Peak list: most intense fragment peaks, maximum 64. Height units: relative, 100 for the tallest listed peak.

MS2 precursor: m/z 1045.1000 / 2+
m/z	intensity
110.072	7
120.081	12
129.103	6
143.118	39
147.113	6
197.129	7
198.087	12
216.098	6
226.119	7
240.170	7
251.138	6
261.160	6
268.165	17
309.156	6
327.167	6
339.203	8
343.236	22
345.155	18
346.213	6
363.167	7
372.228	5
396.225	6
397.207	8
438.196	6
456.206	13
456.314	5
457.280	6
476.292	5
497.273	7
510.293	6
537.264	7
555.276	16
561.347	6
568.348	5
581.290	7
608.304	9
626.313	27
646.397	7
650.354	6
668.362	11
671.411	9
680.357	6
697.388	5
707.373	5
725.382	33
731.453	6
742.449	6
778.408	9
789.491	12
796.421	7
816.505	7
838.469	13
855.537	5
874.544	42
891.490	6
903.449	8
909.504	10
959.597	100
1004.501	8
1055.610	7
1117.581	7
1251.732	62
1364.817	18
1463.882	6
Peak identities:
- 147.113: y1
- 343.236: y3
- 456.314: y4
- 671.411: y7
- 742.449: y8
- 855.537: y9
- 1055.610: y11
- 1251.732: y13
- 1364.817: y14
- 1463.882: y15
- 268.165: b2
- 339.203: b3
- 396.225: b4
- 497.273: b5
- 626.313: b6
- 725.382: b7
- 838.469: b8
- 129.103: y1-18
- 608.304: b6-18
- 707.373: b7-18
- 143.118: a1
- 240.170: a2
- 697.388: a7
- 197.129: int(PV)
- 198.087: int(AGS-18)
- 216.098: int(AGS)
- 226.119: int(PAG)
- 327.167: int(PAGT)
- 397.207: int(PVAE)
- 456.206: int(PAGTE)
- 510.293: int(PVAEL)
- 555.276: int(PAGTEV)
Suggested sequence: (+57.02)-LPAGTEVLPVAELAGSALPVK (60%)

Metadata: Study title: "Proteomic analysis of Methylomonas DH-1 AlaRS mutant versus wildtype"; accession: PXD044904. The material is from Methylomonas sp. Recorded for this sample: strain: DH-1; material: cells; medium: nitrate mineral salts medium with 20% methane. Digestion was done with trypsin. Spectra were recorded on Q Exactive Plus using HCD fragmentation.